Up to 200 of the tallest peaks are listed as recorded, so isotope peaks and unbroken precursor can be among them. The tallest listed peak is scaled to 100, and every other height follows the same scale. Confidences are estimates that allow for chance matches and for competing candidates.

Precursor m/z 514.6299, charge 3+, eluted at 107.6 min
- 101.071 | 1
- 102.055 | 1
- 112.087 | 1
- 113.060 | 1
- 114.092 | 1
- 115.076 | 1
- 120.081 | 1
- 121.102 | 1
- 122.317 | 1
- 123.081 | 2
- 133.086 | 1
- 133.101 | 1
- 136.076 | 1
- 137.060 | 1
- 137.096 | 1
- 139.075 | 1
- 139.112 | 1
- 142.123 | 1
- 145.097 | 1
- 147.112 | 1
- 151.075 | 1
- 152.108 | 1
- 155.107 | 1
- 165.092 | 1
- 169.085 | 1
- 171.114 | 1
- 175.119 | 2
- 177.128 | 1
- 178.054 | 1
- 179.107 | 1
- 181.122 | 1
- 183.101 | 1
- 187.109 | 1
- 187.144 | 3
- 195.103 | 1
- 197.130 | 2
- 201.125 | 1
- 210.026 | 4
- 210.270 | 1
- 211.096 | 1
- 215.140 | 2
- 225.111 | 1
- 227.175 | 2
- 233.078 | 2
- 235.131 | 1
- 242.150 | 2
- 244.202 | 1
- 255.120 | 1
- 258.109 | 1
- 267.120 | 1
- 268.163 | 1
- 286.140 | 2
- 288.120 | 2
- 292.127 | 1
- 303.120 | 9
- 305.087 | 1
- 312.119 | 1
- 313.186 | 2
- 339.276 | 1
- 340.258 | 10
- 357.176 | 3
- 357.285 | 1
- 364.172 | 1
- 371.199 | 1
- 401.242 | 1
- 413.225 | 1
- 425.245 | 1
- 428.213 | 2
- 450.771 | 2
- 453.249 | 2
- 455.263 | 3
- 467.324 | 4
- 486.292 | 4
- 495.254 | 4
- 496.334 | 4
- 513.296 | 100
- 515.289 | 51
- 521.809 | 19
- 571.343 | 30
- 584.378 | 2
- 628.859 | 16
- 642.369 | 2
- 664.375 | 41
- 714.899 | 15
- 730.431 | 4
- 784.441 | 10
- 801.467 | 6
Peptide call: LTADVAAVAAALGRSR
Estimated probability: 99%
PTMs: none; Elemental formula: C65H116N22O21; Monoisotopic mass: 1540.8685 Da; Mass error: -0.4 ppm; Backbone bonds with an ion: 10 of 15; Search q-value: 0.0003; Source protein: AB hydrolase-1 domain-containing protein (CHLRE_12g540550v5, A0A2K3D6X9); Residues: 157-172; Measured neutral mass: 1540.868 Da; Order not shown by the fragments: A10-S15
Peaks accounted for:
664.375 y14++
571.343 y12++
521.809 y11++
628.859 y13++
714.899 y15++
784.441 y8-NH3+
801.467 y8+
486.292 y10++
730.431 y7+
357.176 internal ADVA
187.144 a2+
286.140 internal ADV
197.130 b2-H2O+
288.120 internal TAD
642.369 y6-NH3+
450.771 y9++
175.119 y1+
242.150 internal VAA
215.140 b2+
313.186 internal AAVA
401.242 y8++
171.114 internal VA
268.163 b3-H2O+
112.087 Imm-R-NH3

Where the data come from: Sample origin: Chlamydomonas reinhardtii. Conditions of this sample: material: isolated lipid droplets; treatment: nitrogen starvation; genotype: wild type. Protein digestion was performed with trypsin. Instrument: Q Exactive HF.